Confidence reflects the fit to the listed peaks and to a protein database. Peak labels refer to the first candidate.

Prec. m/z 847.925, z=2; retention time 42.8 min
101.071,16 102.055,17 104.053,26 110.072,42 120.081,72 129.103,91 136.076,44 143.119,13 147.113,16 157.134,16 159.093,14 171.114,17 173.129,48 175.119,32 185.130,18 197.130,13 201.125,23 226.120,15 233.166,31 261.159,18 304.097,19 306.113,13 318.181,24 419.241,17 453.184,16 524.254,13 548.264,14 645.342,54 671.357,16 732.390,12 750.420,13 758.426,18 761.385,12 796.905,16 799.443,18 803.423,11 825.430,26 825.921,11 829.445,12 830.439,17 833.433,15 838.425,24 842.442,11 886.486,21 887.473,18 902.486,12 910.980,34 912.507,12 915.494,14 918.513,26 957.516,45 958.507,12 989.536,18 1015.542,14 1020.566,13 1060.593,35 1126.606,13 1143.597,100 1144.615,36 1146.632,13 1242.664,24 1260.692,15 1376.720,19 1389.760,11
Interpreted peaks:
101.071,imm(Q)
102.055,imm(E)
104.053,imm(M)
120.081,imm(F)
159.093,imm(W)
175.119,y1
306.113,b3
419.241,y3
453.184,b4
645.342,y5
758.426,y6
886.486,y7
957.516,y8
1143.597,y9
1242.664,y10
Best match: GTM[+15.9949]FVWAQIPEPFR (confidence 99%)
PTMs: oxidation on M3; Chemical formula: C80H115N19O20S; Calculated monoisotopic mass: 1693.8286 Da; Share of listed intensity explained: 33%; Cleavages seen: 9 of 13; Species: Nitratidesulfovibrio vulgaris; Observed mass: 1693.835 Da; Residues whose order the peaks leave open: G1-M3, P10-E11, P12-F13

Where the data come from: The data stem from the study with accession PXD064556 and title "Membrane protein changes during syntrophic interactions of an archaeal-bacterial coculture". Organisms in this study: Nitratidesulfovibrio vulgaris str. Hildenborough and Methanococcus maripaludis S2. Digested with trypsin. MS2 spectra: HCD, acquired on Orbitrap Exploris 480.